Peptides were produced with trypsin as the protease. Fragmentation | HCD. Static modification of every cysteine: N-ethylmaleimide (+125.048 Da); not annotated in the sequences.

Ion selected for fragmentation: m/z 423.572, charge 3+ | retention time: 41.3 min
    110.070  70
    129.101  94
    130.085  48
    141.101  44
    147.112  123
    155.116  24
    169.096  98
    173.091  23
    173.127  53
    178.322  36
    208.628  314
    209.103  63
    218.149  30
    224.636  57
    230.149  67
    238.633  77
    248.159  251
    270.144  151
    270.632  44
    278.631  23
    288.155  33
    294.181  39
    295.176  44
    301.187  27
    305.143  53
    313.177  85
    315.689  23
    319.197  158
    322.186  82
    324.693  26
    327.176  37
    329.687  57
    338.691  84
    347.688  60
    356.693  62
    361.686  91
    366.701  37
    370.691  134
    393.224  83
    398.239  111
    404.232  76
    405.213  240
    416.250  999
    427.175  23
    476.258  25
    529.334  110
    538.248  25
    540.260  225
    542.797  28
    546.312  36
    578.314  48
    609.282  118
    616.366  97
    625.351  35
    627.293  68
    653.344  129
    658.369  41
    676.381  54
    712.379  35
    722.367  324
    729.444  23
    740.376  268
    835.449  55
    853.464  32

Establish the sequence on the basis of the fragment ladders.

Given a precursor m/z of 423.572 and a charge of 3+, the neutral mass equals 1267.694 Da.

y series | from C-terminus | start H2O + H+ (19.018):
y1 147.112: +128.094 = K
y2 248.159: +101.047 = T
y3 319.197: +71.038 = A
y4 416.250: +97.053 = P
y5 529.334: +113.084 = L/I
y6 616.366: +87.032 = S
y7 729.444: +113.078 = L/I
How far from the last y ion to MH+? 539.26 = unidentified residues

The b ladder begins at 1.007 (a proton) and is read from the N-terminus:
b ion 322.186: +321.179 = unidentified residues
b ion 393.224: +71.038 = A
b ion 540.260: +147.036 = M(+15.99)
b ion 653.344: +113.084 = L/I
b ion 740.376: +87.032 = S
b ion 853.464: +113.088 = L/I

Partial sequence: {321.179}AM(+15.99)LSLPATK. Read L as L or I.

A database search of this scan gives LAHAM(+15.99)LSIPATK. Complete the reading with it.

- LAH: calculated 321.180, observed 321.179
Its calculated mass is 1267.696 Da, and the precursor gives 1267.694.

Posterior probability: 0.99
Peak identities:
mz,ion
110.070,imm H
129.101,y1-H2O
130.085,y1-NH3
141.101,internal-PA-CO
147.112,y1
169.096,internal-PA
173.091,internal-AT
208.628,y4(2+)
209.103,internal-AH
230.149,y2-H2O
248.159,y2
270.144,internal-PAT
270.632,b5(2+)
301.187,y3-H2O
319.197,y3
322.186,b3
327.176,b6(2+)
361.686,b7-H2O(2+)
370.691,b7(2+)
393.224,b4
398.239,y4-H2O
416.250,y4
427.175,internal-AHAM(+15.99)
476.258,b5-CH4SO
529.334,y5
540.260,b5
542.797,y10(2+)
546.312,y11-CH4SO(2+)
578.314,y11(2+)
616.366,y6
625.351,a6
653.344,b6
676.381,b7-CH4SO
712.379,a7
722.367,b7-H2O
729.444,y7
740.376,b7
835.449,b8-H2O
853.464,b8